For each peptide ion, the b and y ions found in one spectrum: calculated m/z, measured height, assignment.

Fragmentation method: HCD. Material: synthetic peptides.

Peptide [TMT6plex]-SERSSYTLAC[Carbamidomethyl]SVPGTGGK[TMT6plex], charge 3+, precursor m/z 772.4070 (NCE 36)
<pre>
296.19(1) y(4)²⁺
373.22(17) y(6)²⁺
376.28(13) y(1)
433.30(8) y(2)
446.24(1) b(2)
490.32(15) y(3)
520.76(6) b(7)²⁺
577.31(11) b(8)²⁺
591.37(12) y(4)
612.82(16) b(9)²⁺
648.39(24) y(5)
692.84(30) b(10)²⁺
736.36(39) b(11)²⁺
745.44(100) y(6)
785.89(10) b(12)²⁺
844.51(6) y(7)
931.54(4) y(8)
939.47(2) b(6)
970.47(1) b(17)²⁺
1040.52(3) b(7)
1091.57(2) y(9)
1153.61(4) b(8)
1162.61(2) y(10)
1224.64(6) b(9)
1384.67(2) b(10)
1471.70(6) b(11)
1570.77(4) b(12)
</pre>

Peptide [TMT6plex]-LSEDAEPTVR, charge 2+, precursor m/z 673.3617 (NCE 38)
<pre>
175.12(63) y(1)
274.19(8) y(2)
343.25(31) b(1)
375.24(1) y(3)
430.29(11) b(2)
472.29(100) y(4)
559.33(13) b(3)
601.33(3) y(5)
672.37(73) y(6)
674.36(82) b(4)
745.39(31) b(5)
787.39(10) y(7)
874.44(66) b(6)
916.44(4) y(8)
971.49(2) b(7)
1003.47(21) y(9)
1072.54(7) b(8)
</pre>

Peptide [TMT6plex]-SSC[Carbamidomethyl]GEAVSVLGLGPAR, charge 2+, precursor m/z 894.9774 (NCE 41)
<pre>
175.12(74) y(1)
246.16(3) y(2)
317.20(54) b(1)
343.21(19) y(3)
400.23(33) y(4)
404.23(27) b(2)
513.31(15) y(5)
564.26(24) b(3)
570.34(28) y(6)
621.29(21) b(4)
683.42(24) y(7)
750.33(96) b(5)
782.49(13) y(8)
821.37(100) b(6)
869.52(33) y(9)
920.43(55) b(7)
968.59(19) y(10)
1007.47(61) b(8)
1039.63(42) y(11)
1106.53(21) b(9)
1168.67(7) y(12)
1219.62(13) b(10)
1225.69(24) y(13)
1276.64(18) b(11)
1385.72(13) y(14)
1389.72(3) b(12)
1472.75(19) y(15)
</pre>

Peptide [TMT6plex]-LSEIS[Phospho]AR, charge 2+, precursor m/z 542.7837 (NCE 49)
<pre>
175.12(100) y(1)
246.16(15) y(2)
343.25(26) b(1)
430.29(29) b(2)
559.33(47) b(3)
672.41(4) b(4)
</pre>

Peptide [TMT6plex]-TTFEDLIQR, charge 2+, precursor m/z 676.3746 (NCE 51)
<pre>
175.12(100) y(1)
303.18(16) y(2)
331.22(44) b(1)
416.26(10) y(3)
432.27(51) b(2)
529.35(32) y(4)
579.33(28) b(3)
644.37(6) y(5)
708.38(28) b(4)
823.40(92) b(5)
</pre>